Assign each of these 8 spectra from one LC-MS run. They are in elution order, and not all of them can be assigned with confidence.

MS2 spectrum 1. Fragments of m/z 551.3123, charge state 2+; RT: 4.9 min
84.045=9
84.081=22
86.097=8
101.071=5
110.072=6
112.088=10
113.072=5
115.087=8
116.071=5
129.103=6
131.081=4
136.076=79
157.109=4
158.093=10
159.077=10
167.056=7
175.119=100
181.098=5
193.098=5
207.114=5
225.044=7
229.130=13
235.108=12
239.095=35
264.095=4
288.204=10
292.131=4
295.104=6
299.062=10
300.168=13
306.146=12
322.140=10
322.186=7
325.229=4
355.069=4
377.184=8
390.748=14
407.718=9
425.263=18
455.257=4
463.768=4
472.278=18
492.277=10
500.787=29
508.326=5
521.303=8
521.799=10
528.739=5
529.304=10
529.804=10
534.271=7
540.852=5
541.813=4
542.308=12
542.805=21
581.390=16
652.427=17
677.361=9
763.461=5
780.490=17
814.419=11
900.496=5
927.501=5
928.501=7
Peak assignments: 84.045 imm(Q-NH3), 86.097 imm(L/I), 101.071 imm(Q), 110.072 imm(H), 112.088 imm(R-NH3), 131.081 a_2, 136.076 imm(Y), 157.109 y_1-H2O, 158.093 y_1-NH3, 159.077 b_2, 175.119 y_1, 288.204 y_2, 292.131 internal YQ, 322.140 b_3, 390.748 y_6²⁺, 407.718 b_7²⁺, 425.263 y_3, 463.768 y_7-NH3²⁺, 472.278 y_7²⁺, 492.277 y_8-NH3²⁺, 500.787 y_8²⁺, 542.308 precursor-H2O²⁺, 542.805 precursor-NH3²⁺, 581.390 y_4, 652.427 y_5, 677.361 b_6, 763.461 y_6-NH3, 780.490 y_6, 814.419 b_7, 927.501 b_8
Possible sequences: {"TGYQAK(me2)HIR": "fairly confident, 90%"}

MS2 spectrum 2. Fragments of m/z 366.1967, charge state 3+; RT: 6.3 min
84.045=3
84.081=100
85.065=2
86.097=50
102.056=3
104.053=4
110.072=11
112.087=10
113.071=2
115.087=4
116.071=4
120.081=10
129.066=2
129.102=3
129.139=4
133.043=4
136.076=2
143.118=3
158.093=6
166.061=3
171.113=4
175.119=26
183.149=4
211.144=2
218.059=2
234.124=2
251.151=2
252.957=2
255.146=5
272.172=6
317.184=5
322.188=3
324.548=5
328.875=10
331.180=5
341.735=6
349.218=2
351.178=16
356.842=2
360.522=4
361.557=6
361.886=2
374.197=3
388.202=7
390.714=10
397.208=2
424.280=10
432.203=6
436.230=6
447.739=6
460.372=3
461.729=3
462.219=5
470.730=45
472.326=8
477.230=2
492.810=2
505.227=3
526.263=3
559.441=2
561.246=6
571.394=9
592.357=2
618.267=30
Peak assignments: 84.081 imm(K-NH3), 104.053 imm(M), 112.087 imm(R-NH3), 120.081 imm(F), 129.139 a_1, 133.043 imm(C(cam)), 158.093 y_1-NH3, 175.119 y_1, 322.188 y_2, 331.180 b_5²⁺, 360.522 precursor-NH3³⁺, 388.202 b_6²⁺, 390.714 y_6²⁺, 436.230 y_3, 462.219 y_7-NH3²⁺, 470.730 y_7²⁺, 477.230 a_4, 505.227 b_4, 592.357 y_4
Possible sequences: {"(me2)-KC(cam)GMK(me2)NFR": "tentative, 50%", "K(me2)C(cam)GMK(me2)NFR": "tentative, 40%"}
The fragments leave the site open.

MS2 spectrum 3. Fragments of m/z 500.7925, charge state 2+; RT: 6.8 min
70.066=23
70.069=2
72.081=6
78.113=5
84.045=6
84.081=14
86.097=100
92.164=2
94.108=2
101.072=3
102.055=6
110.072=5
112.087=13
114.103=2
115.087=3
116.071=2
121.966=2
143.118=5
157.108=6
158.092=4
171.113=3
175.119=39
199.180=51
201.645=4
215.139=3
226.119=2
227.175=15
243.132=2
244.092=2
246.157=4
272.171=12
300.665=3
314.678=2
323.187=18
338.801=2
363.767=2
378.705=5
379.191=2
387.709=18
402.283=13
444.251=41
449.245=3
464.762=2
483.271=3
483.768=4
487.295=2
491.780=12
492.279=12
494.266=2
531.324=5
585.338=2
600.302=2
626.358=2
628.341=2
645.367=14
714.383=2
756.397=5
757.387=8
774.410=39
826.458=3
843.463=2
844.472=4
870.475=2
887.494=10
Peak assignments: 84.045 imm(E-H2O), 86.097 imm(L/I), 102.055 imm(E), 112.087 imm(R-NH3), 157.108 y_1-H2O, 158.092 y_1-NH3, 175.119 y_1, 199.180 a_2, 215.139 internal LE-CO, 227.175 b_2, 243.132 internal LE, 244.092 internal EN, 246.157 y_2, 314.678 y_5-NH3²⁺, 323.187 y_5²⁺, 378.705 y_6-H2O²⁺, 387.709 y_6²⁺, 402.283 y_3, 444.251 y_7²⁺, 492.279 precursor-NH3²⁺, 531.324 y_4, 628.341 y_5-NH3, 645.367 y_5, 756.397 y_6-H2O, 757.387 y_6-NH3, 774.410 y_6, 870.475 y_7-NH3, 887.494 y_7
Possible sequences: {"LLENEK(me2)AR": "fairly confident, 90%"}

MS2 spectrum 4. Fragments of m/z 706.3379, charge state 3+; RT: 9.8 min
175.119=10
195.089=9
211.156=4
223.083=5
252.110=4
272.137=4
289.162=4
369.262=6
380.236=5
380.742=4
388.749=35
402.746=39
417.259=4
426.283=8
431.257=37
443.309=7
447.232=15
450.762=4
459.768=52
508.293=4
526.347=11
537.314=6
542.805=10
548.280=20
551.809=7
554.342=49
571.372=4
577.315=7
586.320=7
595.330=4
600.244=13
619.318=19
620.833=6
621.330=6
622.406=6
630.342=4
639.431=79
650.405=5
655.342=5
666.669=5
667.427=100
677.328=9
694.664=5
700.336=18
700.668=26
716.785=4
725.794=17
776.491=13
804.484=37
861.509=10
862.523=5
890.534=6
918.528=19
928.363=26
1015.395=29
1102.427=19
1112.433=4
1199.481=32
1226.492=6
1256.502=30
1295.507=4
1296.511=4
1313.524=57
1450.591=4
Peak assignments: 175.119 y_1, 195.089 internal HG, 252.110 internal HGG, 272.137 y_2-NH3, 289.162 y_2, 369.262 b_3, 402.746 b_7²⁺, 426.283 b_4, 431.257 b_8²⁺, 447.232 y_4, 450.762 b_9-H2O²⁺, 459.768 b_9²⁺, 508.293 b_10²⁺, 526.347 a_5, 537.314 b_5-NH3, 542.805 b_11-H2O²⁺, 548.280 y_5, 551.809 b_11²⁺, 554.342 b_5, 586.320 b_12-H2O²⁺, 595.330 b_12²⁺, 600.244 y_11²⁺, 619.318 y_6, 639.431 a_6, 650.405 b_6-NH3, 667.427 b_6, 700.336 precursor-H2O³⁺, 700.668 precursor-NH3³⁺, 716.785 y_14-H2O²⁺, 725.794 y_14²⁺, 776.491 a_7, 804.484 b_7, 861.509 b_8, 890.534 a_9, 918.528 b_9, 928.363 y_8, 1015.395 y_9, 1102.427 y_10, 1199.481 y_11, 1256.502 y_12, 1295.507 y_13-H2O, 1296.511 y_13-H2O iso1, 1313.524 y_13, 1450.591 y_14
Possible sequences: {"RVLGQLHGGPSSC(cys)SATGTNR": "fairly confident, 90%"}

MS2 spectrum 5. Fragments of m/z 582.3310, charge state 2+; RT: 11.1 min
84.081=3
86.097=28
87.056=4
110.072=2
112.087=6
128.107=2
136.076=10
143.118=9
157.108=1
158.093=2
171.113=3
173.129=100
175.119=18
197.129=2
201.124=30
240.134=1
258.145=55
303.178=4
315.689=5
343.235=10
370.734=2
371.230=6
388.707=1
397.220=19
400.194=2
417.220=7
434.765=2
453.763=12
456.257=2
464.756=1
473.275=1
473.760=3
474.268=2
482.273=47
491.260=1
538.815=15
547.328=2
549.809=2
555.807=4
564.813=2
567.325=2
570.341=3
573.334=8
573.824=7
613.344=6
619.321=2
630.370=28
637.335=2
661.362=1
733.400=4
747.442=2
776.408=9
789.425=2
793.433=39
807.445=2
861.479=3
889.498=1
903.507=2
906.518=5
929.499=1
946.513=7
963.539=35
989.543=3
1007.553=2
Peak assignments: 86.097 imm(L/I), 87.056 imm(N), 112.087 imm(R-NH3), 136.076 imm(Y), 143.118 internal LG-CO, 157.108 y_1-H2O, 158.093 y_1-NH3, 171.113 internal LG, 173.129 a_2, 175.119 y_1, 201.124 b_2, 240.134 b_3-H2O, 258.145 b_3, 303.178 y_2, 315.689 y_5²⁺, 343.235 a_4, 371.230 b_4, 388.707 y_6-NH3²⁺, 397.220 y_6²⁺, 400.194 y_3-NH3, 417.220 y_3, 453.763 y_7²⁺, 456.257 internal GK(me2)NQ, 473.760 y_8-NH3²⁺, 482.273 y_8²⁺, 491.260 internal YGK(me2)N, 538.815 y_9²⁺, 573.824 precursor-NH3²⁺, 613.344 y_5-NH3, 630.370 y_5, 747.442 b_7, 776.408 y_6-NH3, 793.433 y_6, 861.479 b_8, 889.498 y_7-NH3, 906.518 y_7, 946.513 y_8-NH3, 963.539 y_8, 989.543 b_9
Possible sequences: {"SLGLYGK(me2)NQR": "fairly confident, 90%"}

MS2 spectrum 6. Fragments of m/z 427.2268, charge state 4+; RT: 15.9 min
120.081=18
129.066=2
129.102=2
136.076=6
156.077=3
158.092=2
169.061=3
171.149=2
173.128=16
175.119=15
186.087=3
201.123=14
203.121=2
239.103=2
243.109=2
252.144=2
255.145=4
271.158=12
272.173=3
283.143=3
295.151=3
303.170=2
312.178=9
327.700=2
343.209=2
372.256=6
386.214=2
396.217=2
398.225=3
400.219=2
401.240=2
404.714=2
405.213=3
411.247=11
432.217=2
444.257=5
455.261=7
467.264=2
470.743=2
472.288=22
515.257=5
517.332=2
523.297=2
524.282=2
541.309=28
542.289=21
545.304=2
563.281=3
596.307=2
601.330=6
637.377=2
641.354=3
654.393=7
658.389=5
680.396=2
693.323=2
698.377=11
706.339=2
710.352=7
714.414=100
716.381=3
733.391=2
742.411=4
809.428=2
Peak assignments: 120.081 imm(F), 136.076 imm(Y), 158.092 y_1-NH3, 175.119 y_1, 243.109 internal GQG, 283.143 a_2, 295.151 y_2-NH3, 312.178 y_2, 400.219 internal K(me2)EN, 411.247 y_3, 432.217 b_7-NH3²⁺, 467.264 b_3, 542.289 y_4, 563.281 internal YK(me2)EN, 596.307 b_4, 641.354 y_5, 693.323 b_5-NH3, 698.377 y_6, 710.352 b_5
Possible sequences: {"FYK(me2)ENLGQGVMVHR": "fairly confident, 85%", "other": "doubtful, 15%"}

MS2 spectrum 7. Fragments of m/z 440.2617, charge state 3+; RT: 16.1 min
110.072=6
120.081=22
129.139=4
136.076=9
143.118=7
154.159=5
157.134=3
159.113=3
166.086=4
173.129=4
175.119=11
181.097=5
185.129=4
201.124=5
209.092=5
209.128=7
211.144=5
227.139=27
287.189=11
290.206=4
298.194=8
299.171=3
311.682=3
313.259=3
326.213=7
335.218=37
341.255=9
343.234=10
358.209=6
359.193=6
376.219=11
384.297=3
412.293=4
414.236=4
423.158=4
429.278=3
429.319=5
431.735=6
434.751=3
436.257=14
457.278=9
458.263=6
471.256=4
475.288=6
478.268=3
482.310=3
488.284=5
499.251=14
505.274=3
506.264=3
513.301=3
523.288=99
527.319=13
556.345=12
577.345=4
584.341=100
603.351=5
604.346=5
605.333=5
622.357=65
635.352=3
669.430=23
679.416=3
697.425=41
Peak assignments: 120.081 imm(F), 157.134 a_2, 166.086 y_1, 185.129 b_2, 311.682 y_5²⁺, 313.259 a_3, 341.255 b_3, 343.234 internal VSK(me2), 358.209 internal SK(me2)N, 384.297 a_4, 412.293 b_4, 414.236 internal AK(me2)AD, 436.257 y_3, 457.278 internal VSK(me2)N, 505.274 y_4-H2O, 506.264 y_4-NH3, 523.288 y_4, 527.319 b_5, 556.345 a_6, 584.341 b_6, 603.351 y_11²⁺, 604.346 y_5-H2O, 605.333 y_5-NH3, 622.357 y_5, 669.430 a_7, 679.416 b_7-H2O, 697.425 b_7
Possible sequences: {"LAK(me2)ADGIVSK(me2)NF": "fairly confident, 90%"}

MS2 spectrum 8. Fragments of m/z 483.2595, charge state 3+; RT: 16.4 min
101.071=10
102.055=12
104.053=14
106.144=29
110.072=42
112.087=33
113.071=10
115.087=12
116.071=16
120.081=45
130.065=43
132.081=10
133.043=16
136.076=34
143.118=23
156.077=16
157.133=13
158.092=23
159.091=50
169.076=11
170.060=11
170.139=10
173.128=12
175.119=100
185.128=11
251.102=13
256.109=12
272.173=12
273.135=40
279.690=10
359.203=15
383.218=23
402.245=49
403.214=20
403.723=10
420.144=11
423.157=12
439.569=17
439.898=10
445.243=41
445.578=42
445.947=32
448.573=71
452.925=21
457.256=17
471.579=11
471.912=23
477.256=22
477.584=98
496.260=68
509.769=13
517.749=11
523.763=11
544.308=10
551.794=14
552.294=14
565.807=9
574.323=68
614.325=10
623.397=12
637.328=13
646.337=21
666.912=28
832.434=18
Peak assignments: 112.087 imm(R-NH3), 133.043 imm(C(cam)), 158.092 y_1-NH3, 159.091 imm(W), 175.119 y_1, 273.135 a_2, 279.690 y_5²⁺, 383.218 y_9³⁺, 402.245 y_4, 445.243 y_10³⁺, 445.578 y_10³⁺ iso1, 457.256 b_3, 477.256 precursor-H2O³⁺, 477.584 precursor-NH3³⁺, 496.260 y_8²⁺, 523.763 b_7²⁺, 565.807 y_9-NH3²⁺, 574.323 y_9²⁺, 637.328 b_10²⁺
Possible sequences: {"NWK(me2)WSC(cam)K(me2)GLGR": "fairly confident, 90%"}

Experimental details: Species: Mus musculus. Conditions of this sample: strain: C57BL/6; material: liver; health: healthy adult male; extract: tryptic and Lys-C peptides; mix: light and heavy dimethyl-labelled liver digest 1:1. Enzyme used for proteolysis: trypsin. Instrument used: Q Exactive.